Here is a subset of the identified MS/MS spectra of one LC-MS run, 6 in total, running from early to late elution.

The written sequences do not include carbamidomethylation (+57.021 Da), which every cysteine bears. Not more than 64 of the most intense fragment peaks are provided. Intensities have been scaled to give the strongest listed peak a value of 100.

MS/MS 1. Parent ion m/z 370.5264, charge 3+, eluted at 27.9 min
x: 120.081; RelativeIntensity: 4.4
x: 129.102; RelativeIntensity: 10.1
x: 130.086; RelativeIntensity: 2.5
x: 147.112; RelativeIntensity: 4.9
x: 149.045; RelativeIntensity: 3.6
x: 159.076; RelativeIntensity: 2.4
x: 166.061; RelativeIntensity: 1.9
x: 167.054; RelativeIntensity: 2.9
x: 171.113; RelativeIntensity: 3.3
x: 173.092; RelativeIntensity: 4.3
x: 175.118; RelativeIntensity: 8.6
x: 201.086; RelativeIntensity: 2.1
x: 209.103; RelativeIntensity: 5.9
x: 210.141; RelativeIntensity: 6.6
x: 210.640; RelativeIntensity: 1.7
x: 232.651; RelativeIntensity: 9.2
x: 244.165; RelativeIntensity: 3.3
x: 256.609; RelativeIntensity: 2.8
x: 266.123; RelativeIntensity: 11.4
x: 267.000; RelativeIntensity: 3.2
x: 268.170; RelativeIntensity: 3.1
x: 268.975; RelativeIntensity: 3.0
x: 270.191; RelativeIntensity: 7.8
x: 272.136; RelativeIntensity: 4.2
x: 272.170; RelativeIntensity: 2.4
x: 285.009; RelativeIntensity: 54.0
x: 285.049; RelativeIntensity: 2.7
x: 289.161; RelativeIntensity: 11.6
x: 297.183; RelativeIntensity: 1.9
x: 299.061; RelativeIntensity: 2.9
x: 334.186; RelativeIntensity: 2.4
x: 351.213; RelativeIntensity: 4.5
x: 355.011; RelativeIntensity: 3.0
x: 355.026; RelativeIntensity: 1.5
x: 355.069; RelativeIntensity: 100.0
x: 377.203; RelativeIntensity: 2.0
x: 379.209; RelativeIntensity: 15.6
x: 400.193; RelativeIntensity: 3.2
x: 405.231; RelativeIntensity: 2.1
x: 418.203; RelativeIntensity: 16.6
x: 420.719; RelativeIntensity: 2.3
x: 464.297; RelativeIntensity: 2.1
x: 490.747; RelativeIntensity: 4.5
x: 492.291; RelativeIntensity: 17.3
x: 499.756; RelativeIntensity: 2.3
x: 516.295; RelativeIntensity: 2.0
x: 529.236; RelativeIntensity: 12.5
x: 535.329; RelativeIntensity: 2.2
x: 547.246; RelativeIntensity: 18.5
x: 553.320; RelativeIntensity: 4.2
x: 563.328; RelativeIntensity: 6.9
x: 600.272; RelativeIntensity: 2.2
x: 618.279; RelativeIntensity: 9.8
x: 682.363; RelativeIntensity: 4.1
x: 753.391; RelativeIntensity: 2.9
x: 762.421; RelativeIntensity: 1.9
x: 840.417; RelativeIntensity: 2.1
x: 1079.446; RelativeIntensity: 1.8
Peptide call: AHGLLAEENR
Match confidence: 99%
Calculated mass: 1108.5625 Da
Bond coverage: 8 of 9
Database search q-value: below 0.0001
Order not fixed by the main ion series: A1-H2
Peak assignments: y4+ at 547.246; b5+ at 492.291; y3+ at 418.203; b4+ at 379.209; y4-H2O+ at 529.236; y2+ at 289.161; b3+ at 266.123; y5+ at 618.279; y1+ at 175.118; b6+ at 563.328; b2+ at 209.103; a4+ at 351.213; y2-NH3+ at 272.136; y3-H2O+ at 400.193; y5-H2O+ at 600.272; a6+ at 535.329; a5+ at 464.297

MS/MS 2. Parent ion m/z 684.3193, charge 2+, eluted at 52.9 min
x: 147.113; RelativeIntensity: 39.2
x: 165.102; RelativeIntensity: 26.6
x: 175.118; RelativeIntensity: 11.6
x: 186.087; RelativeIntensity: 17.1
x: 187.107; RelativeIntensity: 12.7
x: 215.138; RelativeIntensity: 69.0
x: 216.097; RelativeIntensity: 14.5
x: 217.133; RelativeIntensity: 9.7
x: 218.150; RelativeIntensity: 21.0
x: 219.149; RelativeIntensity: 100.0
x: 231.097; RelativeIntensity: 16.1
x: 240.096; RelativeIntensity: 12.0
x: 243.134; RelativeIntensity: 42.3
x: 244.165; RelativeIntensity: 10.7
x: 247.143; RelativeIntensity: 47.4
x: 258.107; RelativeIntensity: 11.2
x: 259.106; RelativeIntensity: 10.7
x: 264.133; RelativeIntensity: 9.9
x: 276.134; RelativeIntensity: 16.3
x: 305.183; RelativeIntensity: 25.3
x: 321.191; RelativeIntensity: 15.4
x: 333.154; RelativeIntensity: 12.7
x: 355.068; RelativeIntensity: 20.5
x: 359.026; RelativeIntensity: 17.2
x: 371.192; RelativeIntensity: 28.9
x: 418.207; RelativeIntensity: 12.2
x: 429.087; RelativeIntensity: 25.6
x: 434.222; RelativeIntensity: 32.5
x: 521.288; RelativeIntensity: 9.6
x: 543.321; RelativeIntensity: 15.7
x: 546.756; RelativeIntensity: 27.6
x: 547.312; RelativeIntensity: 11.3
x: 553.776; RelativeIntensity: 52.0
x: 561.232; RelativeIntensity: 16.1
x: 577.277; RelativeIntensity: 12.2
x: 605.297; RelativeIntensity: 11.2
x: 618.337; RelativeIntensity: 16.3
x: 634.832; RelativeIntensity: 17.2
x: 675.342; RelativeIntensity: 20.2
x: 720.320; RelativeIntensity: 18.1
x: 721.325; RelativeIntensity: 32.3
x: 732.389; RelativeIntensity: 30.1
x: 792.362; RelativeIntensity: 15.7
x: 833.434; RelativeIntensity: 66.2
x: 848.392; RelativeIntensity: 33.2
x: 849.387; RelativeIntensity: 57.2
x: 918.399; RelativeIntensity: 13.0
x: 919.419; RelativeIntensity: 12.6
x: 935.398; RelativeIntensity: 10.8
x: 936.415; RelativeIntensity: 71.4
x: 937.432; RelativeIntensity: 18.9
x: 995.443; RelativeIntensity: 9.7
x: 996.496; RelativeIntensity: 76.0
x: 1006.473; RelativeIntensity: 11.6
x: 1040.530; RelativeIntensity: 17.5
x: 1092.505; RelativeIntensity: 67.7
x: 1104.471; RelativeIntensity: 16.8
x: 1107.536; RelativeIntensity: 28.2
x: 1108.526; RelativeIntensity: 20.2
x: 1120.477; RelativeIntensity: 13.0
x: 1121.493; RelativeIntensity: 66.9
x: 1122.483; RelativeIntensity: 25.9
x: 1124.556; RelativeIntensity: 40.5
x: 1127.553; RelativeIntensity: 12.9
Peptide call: FQPFQDGSSAQR
Match confidence: 90%
Calculated mass: 1366.6266 Da
Bond coverage: 6 of 11
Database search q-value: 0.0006
Order not fixed by the main ion series: F1-Q2, G7-Q11
Peak assignments: y10+ at 1092.505; y8+ at 848.392; y10++ at 546.756; y7+ at 720.320; b2+ at 276.134; y1+ at 175.118; y6+ at 605.297; b2-NH3+ at 259.106; y9+ at 995.443
Probably mixed in: LEQYTNAIEGTK, charge 2, m/z 683.85; its peaks: y1+ at 147.113; b2+ at 243.134; y3+ at 305.183; b3+ at 371.192; y4+ at 434.222; y7+ at 732.389; y8+ at 833.434; y9+ at 996.496; y10+ at 1124.556

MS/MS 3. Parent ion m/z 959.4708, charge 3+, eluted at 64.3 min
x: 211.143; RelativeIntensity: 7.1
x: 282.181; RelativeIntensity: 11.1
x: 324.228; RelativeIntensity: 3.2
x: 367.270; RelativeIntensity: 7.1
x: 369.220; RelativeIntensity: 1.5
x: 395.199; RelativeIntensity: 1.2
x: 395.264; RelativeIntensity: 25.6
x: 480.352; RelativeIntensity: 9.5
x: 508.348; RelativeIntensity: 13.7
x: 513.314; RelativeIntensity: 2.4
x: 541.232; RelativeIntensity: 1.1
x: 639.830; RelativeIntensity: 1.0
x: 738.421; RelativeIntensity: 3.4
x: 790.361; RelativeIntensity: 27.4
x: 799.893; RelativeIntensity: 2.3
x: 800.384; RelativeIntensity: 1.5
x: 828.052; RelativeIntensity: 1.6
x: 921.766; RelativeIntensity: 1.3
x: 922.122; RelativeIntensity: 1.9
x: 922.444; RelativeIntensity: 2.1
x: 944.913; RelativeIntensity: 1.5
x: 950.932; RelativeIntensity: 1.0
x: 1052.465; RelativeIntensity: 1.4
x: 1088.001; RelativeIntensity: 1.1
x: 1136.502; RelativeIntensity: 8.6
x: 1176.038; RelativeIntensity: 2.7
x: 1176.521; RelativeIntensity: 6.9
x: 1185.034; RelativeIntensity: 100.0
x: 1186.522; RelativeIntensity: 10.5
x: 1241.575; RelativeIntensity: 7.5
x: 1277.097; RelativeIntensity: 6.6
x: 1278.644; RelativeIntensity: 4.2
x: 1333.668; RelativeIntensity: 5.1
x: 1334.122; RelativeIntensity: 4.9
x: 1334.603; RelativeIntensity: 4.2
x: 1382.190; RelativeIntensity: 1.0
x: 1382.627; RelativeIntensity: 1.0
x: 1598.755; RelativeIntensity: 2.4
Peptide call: LPLALPPASQGCSSGGSGSSAGGSGNPRPPR
Match confidence: 90%
Calculated mass: 2875.3995 Da
Bond coverage: 8 of 30
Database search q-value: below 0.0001
Source protein: Hsp70-binding protein 1 (LOC113837251, A0A3L7H5B7)
Order not fixed by the main ion series: L1-P2, P7-A8, S9-Q10, G11-R28, P29-R31
Peak assignments: y26++ at 1185.034; b4+ at 395.264; b5+ at 508.348; internal PLA at 282.181; a5+ at 480.352; y25++ at 1136.502; y27++ at 1241.575; b2+ at 211.143; a4+ at 367.270; y26-NH3++ at 1176.521; y28++ at 1277.097; y14-H2O+ at 1278.644; b3+ at 324.228; y26-H2O++ at 1176.038; y3+ at 369.220; y21++ at 944.913; y23++ at 1052.465

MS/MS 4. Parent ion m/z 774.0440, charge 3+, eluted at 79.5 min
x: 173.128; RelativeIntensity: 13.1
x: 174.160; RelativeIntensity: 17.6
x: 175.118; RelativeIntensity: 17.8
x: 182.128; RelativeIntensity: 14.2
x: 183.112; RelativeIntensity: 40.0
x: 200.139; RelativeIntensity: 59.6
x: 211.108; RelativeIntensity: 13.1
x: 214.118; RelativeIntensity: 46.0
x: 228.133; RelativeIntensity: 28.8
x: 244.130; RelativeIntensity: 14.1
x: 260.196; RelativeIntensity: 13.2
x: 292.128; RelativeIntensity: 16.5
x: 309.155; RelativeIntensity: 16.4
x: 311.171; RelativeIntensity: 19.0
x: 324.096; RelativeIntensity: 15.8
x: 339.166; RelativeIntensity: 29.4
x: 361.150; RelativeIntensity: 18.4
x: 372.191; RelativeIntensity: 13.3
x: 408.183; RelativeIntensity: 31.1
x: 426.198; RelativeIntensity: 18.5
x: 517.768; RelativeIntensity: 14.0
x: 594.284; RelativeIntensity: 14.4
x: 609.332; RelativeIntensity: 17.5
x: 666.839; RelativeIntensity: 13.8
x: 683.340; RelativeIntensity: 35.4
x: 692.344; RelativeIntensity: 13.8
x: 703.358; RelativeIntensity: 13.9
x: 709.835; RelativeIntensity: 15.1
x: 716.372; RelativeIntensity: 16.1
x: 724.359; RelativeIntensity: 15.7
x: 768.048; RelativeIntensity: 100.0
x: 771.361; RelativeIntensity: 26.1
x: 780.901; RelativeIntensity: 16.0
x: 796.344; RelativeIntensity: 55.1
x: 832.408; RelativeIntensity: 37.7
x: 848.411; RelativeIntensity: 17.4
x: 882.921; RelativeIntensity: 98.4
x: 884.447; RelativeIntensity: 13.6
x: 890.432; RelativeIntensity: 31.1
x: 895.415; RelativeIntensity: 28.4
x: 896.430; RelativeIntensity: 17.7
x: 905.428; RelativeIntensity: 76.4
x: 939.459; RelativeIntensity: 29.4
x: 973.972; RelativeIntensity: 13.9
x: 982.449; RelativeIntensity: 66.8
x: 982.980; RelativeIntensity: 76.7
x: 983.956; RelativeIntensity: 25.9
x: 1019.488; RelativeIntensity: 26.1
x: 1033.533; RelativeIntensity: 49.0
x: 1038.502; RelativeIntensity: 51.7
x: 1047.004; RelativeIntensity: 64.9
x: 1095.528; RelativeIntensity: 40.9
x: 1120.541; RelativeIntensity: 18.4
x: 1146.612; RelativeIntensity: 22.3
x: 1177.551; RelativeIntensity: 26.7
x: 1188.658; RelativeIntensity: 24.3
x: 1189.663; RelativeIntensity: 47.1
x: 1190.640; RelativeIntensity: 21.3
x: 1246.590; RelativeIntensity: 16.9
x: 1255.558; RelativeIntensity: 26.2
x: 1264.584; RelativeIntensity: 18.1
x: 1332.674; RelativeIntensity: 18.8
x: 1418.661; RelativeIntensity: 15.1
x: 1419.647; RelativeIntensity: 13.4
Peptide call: AAAASAAEAGIATSGTEDTDDALLK
Match confidence: 90%
Calculated mass: 2319.1078 Da
Bond coverage: 11 of 24
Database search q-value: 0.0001
Order not fixed by the main ion series: A4-S5, A7-G10, A12-T13, D18-L23, L24-K25
Peak assignments: precursor-H2O+++ at 768.048; b3+ at 214.118; y8+ at 890.432; y19++ at 939.459; y18-NH3++ at 895.415; y11+ at 1177.551; y9+ at 1019.488; b10+ at 771.361; y10+ at 1120.541; y12+ at 1264.584; y12-H2O+ at 1246.590; y14-H2O+ at 1418.661; y14-H2O++ at 709.835; b11+ at 884.447; y14-NH3+ at 1419.647; b5+ at 372.191; y2+ at 260.196

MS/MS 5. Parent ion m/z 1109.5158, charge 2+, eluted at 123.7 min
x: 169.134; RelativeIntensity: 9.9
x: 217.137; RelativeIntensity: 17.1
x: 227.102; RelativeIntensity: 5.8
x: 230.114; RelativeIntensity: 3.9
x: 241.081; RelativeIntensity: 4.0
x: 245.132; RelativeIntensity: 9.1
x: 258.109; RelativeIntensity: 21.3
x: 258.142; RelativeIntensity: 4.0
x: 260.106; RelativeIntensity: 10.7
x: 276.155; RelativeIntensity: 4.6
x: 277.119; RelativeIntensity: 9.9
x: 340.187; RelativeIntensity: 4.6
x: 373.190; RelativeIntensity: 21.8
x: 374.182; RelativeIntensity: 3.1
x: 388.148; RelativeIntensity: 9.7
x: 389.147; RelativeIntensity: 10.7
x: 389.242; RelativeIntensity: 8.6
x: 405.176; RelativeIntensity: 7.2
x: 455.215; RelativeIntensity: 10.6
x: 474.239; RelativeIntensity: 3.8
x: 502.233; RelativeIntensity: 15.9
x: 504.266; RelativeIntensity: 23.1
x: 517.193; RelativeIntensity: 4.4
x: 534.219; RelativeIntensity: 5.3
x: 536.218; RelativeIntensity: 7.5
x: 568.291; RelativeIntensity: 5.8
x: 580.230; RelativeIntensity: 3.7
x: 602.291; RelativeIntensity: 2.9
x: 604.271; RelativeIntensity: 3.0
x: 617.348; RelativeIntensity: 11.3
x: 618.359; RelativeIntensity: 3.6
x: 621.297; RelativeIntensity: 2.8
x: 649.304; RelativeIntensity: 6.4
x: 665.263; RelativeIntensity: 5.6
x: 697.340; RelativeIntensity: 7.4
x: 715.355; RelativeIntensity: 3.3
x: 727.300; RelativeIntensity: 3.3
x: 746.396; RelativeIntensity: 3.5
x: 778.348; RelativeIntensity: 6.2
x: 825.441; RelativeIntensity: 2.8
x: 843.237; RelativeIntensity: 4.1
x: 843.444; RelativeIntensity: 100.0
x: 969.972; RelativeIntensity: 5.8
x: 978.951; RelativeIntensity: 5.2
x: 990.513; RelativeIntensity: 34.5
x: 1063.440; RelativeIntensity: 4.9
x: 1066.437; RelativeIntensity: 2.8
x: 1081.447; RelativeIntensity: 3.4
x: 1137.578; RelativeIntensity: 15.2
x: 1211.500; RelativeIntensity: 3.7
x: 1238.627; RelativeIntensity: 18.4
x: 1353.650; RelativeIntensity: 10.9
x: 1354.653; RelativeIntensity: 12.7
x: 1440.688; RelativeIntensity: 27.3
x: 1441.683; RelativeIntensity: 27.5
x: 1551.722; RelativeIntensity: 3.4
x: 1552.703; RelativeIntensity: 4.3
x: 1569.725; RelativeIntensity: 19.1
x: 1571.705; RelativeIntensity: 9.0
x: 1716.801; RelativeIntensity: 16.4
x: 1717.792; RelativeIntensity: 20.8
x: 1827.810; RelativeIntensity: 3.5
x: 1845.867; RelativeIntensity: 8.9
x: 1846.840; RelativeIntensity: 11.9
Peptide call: IMQEFESDTFFPEIDLEK
Match confidence: 99%
Calculated mass: 2217.0188 Da
Bond coverage: 15 of 17
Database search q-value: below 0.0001
Order not fixed by the main ion series: I1-M2, E17-K18
Peak assignments: y7+ at 843.444; y8+ at 990.513; y12+ isotope at 1441.683; y12+ at 1440.688; y4+ at 504.266; b3+ at 373.190; internal QE at 258.109; y14+ isotope at 1717.792; y13+ at 1569.725; y10+ at 1238.627; a2+ at 217.137; y14+ at 1716.801; b4+ at 502.233; y9+ at 1137.578; y11+ isotope at 1354.653; y5+ at 617.348; y11+ at 1353.650; internal MQ at 260.106; internal MQE at 389.147; internal PEID at 455.215; internal EF at 277.119; b2+ at 245.132; y3+ at 389.242; internal MQEF at 536.218; internal PEIDLE at 697.340; internal QEF at 405.176; b5+ at 649.304; b6+ at 778.348; internal PE at 227.102; internal QEFE at 534.219; y16-NH3++ at 978.951; b9-H2O+ at 1063.440; y2+ at 276.155; internal PEI at 340.187; y13-NH3+ at 1552.703; y2-H2O+ at 258.142; internal QE-CO at 230.114; a4+ at 474.239; b10-NH3+ at 1211.500; y15-H2O+ at 1827.810; y6+ at 746.396; b9+ at 1081.447; y13-H2O+ at 1551.722; y7-H2O+ at 825.441

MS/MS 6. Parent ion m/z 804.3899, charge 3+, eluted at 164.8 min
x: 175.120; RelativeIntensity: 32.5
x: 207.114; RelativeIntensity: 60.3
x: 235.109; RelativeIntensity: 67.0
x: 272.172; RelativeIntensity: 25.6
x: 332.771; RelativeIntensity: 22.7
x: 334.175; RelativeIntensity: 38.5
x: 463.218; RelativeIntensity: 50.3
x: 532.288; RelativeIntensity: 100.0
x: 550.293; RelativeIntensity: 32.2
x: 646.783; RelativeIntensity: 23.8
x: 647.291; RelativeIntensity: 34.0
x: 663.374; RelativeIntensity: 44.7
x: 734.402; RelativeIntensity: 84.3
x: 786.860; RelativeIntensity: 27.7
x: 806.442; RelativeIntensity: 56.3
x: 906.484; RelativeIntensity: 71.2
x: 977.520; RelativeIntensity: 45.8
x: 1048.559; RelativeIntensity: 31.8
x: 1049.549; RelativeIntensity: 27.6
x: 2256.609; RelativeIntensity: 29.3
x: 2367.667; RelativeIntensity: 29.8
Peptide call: SFVEVNEEGTEAAAATAAIIMMR
Match confidence: 90%
Calculated mass: 2410.1508 Da
Bond coverage: 10 of 22
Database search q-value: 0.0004
Source protein: Serpin B6 (LOC100760352, A0A8C2M7B0)
Order not fixed by the main ion series: S1-F2, V5-A13, T16-A17, I20-M22
Peak assignments: y6+ at 734.402; y8+ at 906.484; b2+ at 235.109; a2+ at 207.114; b4+ at 463.218; y9+ at 977.520; y5+ at 663.374; b3+ at 334.175; y1+ at 175.120; y4+ at 550.293; y10+ at 1048.559

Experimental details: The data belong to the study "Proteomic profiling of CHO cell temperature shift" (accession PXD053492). The sample material stems from Cricetulus griseus. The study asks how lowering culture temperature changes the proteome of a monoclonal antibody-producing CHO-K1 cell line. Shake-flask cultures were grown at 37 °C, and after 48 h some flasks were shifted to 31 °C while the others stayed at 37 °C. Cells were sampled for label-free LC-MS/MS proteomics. The proteins had been digested by trypsin. Spectra were recorded on Orbitrap Eclipse using HCD fragmentation.